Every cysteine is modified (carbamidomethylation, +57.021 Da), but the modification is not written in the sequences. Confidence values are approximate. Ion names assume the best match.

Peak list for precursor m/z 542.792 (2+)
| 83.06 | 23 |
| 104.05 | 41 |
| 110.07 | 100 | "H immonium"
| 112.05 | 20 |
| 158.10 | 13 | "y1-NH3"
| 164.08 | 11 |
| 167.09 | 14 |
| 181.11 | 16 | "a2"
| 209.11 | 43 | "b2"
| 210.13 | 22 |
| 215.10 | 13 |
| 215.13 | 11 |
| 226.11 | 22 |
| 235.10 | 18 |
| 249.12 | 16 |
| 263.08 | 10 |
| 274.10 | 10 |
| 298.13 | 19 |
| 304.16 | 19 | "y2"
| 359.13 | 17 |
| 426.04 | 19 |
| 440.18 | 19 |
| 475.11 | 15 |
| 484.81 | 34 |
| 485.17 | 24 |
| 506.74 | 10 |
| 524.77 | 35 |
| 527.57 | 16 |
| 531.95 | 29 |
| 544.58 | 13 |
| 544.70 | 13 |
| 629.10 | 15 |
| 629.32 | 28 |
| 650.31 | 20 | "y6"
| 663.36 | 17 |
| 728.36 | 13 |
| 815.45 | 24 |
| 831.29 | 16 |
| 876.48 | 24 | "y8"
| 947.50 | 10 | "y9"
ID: HAILGSTTER
Assignment confidence: 0.90
Not ruled out: -
Molecular formula: C45H77N15O16; Theoretical neutral mass: 1083.5673 Da; Cleavages seen: 4 of 9; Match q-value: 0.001; Protein match: Universal stress protein (uspA, I3R355); Protein positions: 120-129; Taxon: Haloferax mediterranei; Precursor neutral mass: 1083.569 Da

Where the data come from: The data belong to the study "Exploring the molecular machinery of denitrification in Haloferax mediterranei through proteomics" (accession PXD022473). Species: Haloferax mediterranei ATCC 33500. The sample: strain: R-4 (ATCC 33500); material: membrane fraction (detergent micelles); genotype: wild type; treatment: anaerobic with 50 mM nitrate (denitrifying); time: 6 days anaerobic incubation; medium: 20% salt water with 0.5% yeast extract; extract: Triton X-100 solubilised membrane proteins; method: reversed-phase peptide LC, positive ESI QTOF, Auto MS/MS. Peptides were produced with trypsin as the protease. The spectra were recorded with CID fragmentation.